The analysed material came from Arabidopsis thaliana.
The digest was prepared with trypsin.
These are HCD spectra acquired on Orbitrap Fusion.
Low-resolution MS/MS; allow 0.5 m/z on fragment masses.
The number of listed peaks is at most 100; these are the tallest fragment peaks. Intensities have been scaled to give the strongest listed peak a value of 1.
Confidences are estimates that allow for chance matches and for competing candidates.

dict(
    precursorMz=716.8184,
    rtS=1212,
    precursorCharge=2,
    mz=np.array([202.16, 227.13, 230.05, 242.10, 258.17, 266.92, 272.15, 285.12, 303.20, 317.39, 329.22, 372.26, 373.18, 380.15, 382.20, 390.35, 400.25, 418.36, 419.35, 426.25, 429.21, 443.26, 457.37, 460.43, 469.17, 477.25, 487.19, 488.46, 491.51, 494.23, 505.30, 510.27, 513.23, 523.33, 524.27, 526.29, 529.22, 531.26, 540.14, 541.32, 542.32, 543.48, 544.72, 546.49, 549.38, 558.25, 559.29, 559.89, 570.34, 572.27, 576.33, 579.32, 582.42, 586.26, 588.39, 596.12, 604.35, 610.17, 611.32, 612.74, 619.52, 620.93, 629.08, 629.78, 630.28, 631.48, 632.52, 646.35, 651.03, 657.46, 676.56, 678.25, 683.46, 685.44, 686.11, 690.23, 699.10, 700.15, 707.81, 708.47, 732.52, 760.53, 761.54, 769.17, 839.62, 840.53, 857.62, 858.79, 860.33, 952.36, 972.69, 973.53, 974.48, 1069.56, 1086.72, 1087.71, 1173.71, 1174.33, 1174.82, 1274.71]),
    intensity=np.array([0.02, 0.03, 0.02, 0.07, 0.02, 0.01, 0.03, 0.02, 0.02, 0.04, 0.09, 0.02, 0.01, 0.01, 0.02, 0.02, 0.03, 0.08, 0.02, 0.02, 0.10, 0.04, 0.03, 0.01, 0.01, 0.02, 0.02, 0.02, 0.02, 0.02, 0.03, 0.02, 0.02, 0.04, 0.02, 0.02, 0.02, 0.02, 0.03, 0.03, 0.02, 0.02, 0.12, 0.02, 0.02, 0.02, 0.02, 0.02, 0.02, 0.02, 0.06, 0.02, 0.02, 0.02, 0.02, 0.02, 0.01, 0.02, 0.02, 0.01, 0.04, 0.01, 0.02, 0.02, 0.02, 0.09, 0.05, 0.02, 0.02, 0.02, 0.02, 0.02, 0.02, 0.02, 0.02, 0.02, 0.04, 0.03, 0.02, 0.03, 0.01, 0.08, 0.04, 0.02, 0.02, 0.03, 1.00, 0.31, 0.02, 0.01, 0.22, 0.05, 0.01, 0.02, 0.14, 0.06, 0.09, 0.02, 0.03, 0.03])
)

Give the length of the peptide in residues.
Residues: 14.

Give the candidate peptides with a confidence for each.
ASTSNDPESSQGPR
Estimated probability: 0.99

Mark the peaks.
272.15 y2
329.22 y3 or b4-H2O
429.21 y8++
443.26 b5-H2O
457.37 y4
544.72 y5
559.29 b6-NH3
576.33 b6
631.48 y6
632.52 y6 M+1
760.53 y7
761.54 y7 M+1
839.62 y8-H2O
840.53 y8-NH3
857.62 y8
858.79 y8 M+1
972.69 y9
973.53 y9 M+1
1086.72 y10
1173.71 y11
1274.71 y12

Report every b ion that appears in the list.
b6.

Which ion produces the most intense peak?
m/z 857.62 is assigned as y8, that is, the last 8 residues (PESSQGPR), charge 1+.

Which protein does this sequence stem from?
Protein CLP1 homolog (CLPS3, Q9SR06), residues 119 to 132; it is shared, with other genes numbering 1.